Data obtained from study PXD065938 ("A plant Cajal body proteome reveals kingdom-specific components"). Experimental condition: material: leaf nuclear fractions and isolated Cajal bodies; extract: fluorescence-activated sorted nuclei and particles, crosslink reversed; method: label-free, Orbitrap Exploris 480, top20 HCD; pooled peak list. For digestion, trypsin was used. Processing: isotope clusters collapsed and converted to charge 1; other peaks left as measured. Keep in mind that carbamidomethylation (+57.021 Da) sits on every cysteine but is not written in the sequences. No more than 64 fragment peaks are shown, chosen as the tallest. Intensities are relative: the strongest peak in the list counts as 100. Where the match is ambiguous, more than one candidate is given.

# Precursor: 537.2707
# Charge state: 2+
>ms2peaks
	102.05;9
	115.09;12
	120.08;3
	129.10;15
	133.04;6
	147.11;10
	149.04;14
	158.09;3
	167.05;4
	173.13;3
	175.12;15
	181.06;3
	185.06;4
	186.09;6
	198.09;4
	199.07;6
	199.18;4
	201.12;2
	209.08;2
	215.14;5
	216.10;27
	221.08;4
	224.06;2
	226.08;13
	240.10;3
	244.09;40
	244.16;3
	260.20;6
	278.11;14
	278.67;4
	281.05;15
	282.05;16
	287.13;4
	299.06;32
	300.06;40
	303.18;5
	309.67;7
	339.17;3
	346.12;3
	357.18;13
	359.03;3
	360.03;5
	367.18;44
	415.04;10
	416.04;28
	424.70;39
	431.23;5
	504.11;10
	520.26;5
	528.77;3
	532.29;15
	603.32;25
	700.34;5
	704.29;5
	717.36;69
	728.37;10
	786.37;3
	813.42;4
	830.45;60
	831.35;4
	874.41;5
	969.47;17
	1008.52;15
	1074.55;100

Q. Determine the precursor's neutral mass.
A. 1072.527 Da [(m/z − 1.00728) × 2].

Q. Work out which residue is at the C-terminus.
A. R = arginine.

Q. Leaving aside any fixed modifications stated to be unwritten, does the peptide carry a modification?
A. No modification to report.

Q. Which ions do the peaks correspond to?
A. 175.12 y1+; 303.18 y2+; 431.23 y3+; 532.29 y4+; 603.32 y5+; 717.36 y6+; 830.45 y7+; 244.09 b2+; 357.18 b3+; 158.09 y1-NH3+; 700.34 y6-NH3+; 813.42 y7-NH3+; 226.08 b2-H2O+; 339.17 b3-H2O+; 216.10 a2+; 287.13 int(NAT); 102.05 immonium E

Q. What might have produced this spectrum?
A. NELNATQQR (prob. 99%)

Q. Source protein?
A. LOW QUALITY PROTEIN: myosin heavy chain, cardiac muscle isoform (LOC104250097, A0A1U7YLK7, Nicotiana sylvestris), residues 743 to 751; the same sequence is also encoded elsewhere (other genes: 2).

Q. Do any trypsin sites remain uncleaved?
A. No site was missed.

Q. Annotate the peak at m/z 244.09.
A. The identity of the m/z 244.09 peak is b2+: the first 2 residues (NE), charge 1+.

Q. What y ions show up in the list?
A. y1, y2, y3, y4, y5, y6 and y7.